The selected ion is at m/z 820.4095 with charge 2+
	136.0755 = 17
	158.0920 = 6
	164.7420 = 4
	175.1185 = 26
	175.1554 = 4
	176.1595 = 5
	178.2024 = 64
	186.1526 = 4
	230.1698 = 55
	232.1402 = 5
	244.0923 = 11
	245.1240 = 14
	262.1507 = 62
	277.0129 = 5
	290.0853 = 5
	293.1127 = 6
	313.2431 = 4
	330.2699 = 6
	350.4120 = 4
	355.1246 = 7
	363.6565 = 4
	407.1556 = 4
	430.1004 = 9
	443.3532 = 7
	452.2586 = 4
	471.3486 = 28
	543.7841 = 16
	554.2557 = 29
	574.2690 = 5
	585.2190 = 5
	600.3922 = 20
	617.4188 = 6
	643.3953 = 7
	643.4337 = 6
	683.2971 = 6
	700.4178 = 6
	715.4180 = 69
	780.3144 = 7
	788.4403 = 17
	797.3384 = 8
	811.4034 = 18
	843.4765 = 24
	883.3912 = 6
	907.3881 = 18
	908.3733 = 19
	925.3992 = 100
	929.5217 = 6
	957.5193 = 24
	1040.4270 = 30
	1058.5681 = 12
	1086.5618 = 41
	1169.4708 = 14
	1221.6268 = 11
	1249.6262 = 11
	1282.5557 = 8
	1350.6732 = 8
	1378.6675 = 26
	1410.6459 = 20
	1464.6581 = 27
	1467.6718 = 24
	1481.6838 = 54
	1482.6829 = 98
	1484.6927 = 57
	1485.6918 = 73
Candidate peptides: {"K[TMT6plex]LEDQNEYESR": "75%", "[TMT6plex]-KLEDQNEYESR": "20%"}
Protein: Oxysterol-binding protein-related protein 9 (Osbpl9, A2A8Z1) | Location: 656-666 | Organism: Mus musculus | Precursor neutral mass: 1638.804 Da
Matched peaks, taking the likeliest candidate:
y7	925.3992
b4	715.4180
y2	262.1507
tag ion	230.1698
b7	1086.5618
y8	1040.4270
y4	554.2557
b2	471.3486
y1	175.1185
b9	1378.6675
b6	957.5193
b5	843.4765
b3	600.3922
y7-NH3	908.3733
precursor-H2O^2	811.4034
y7-H2O	907.3881
imm(Y)	136.0755
b7^2	543.7841
y2-NH3	245.1240
y9	1169.4708
a7	1058.5681
b8	1249.6262
int. DQ	244.0923
a8	1221.6268
a9	1350.6732
y6	797.3384
y10	1282.5557
y6-NH3	780.3144
a2	443.3532
y1-NH3	158.0920
int. EY	293.1127
a1	330.2699
a6	929.5217
y5	683.2971
int. NEY	407.1556

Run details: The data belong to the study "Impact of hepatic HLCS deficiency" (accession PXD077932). Material from Mus musculus was analysed. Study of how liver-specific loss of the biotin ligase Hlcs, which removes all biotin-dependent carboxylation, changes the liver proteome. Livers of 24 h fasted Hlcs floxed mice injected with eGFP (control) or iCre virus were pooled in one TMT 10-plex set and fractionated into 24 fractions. Experimental condition: run type: fraction series; material: liver; genotype: Hlcs floxed; time: 24 h fasted; tmt mix: eGFP-injected control and iCre-injected Hlcs liver knockout; fraction: 14. Proteolysis: trypsin. Tandem mass spectra were obtained on Orbitrap Fusion Lumos by means of HCD fragmentation.